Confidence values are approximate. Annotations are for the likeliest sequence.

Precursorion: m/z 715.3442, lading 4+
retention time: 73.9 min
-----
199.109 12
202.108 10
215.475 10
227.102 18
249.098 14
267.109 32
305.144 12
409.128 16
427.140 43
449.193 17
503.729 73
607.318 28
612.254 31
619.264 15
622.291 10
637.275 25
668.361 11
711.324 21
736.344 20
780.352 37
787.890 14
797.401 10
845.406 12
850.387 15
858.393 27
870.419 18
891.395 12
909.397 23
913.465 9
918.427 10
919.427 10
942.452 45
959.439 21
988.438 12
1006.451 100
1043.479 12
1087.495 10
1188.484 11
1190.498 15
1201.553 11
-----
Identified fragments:
622.291: y_5
780.352: y_7 +GT
909.397: y_8 +E
1006.451: y_9 +P
503.729: y_9 2+
267.109: b_2 +EH
427.140: b_3 +C[+57.0215]
637.275: b_5 +PI
736.344: b_6 +V
850.387: b_7 +N
870.419: b_14 2+
891.395: y_8-H2O
942.452: y_9-CH4SO
988.438: y_9-H2O
249.098: b_2-H2O
409.128: b_3-H2O
619.264: b_5-H2O
787.890: b_13-H2O 2+
199.109: internal PE-CO
227.102: internal PE
Peptide: EHC[+57.0215]PIVNLDKLWSM[+15.9949]LPEGTM[+15.9949]EQAK
Conf.: good, 90%
Competing matches: none close
Mods: carbamidomethylation on C3, oxidation on M14 and oxidation on M20 | Molecular formula: C123H196N32O40S3 | Explained intensity: 65% | Cleavages seen: 10 of 23 | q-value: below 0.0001 | Taxon: Ectocarpus siliculosus | Neutral mass: 2857.348 Da

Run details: Sample: Ectocarpus siliculosus. Conditions of this sample: strain: Ec32; material: histones from isolated nuclei; extract: acid-extracted histones, SDS-PAGE gel band, protease digest. Digestion: trypsin. Instrument: Q Exactive HF-X (fragmentation by HCD).